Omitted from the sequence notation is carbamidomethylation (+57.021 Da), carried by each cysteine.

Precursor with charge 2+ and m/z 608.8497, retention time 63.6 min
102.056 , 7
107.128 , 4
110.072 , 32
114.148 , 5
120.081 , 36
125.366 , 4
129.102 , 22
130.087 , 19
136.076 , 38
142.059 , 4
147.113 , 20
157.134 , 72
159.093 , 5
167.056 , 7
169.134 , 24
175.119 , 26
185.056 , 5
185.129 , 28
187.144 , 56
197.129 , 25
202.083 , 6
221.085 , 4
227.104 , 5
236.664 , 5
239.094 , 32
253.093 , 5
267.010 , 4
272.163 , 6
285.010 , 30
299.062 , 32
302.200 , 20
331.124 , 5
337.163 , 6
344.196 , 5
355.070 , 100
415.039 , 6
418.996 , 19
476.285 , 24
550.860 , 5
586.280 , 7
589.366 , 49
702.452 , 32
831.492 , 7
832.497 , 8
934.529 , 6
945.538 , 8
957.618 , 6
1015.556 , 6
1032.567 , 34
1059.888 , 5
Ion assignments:
- E immonium, 102.056
- a2, 157.134
- y1, 175.119
- b2, 185.129
- b3, 272.163
- int. SNE, 331.124
- y4, 476.285
- y5, 589.366
- y6, 702.452
- y7, 831.492
- y8, 945.538
- y9-NH3, 1015.556
- y9, 1032.567
Sequence: ALSNEIISTIR (confidence 99%)
Modifications: none
Error: +2.1 ppm
Bond coverage: 7 of 10
Protein match: Lon protease homolog, mitochondrial (PHATRDRAFT_18202, B7FSL4)
Residues: 203-213
Species: Phaeodactylum tricornutum
Observed mass: 1215.685 Da
Order not fixed by the main ion series: A1-L2, S8-I10

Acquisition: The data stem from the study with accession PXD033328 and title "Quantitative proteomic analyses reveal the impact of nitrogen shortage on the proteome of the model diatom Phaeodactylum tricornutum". The origin of the sample is Phaeodactylum tricornutum. The study provides a reference proteome of the model diatom Phaeodactylum tricornutum under nitrogen shortage. Cells were grown for 7 days in triplicate flasks in nitrogen-rich (10N10P) or nitrate-free (00N10P) artificial seawater medium, and proteomes were compared by label-free quantitative proteomics. Sample details: strain: Pt1 CCMP2561; material: cells; time: 7 days. The proteins were cleaved with trypsin. MS instrument: Q Exactive HF | fragmentation: HCD.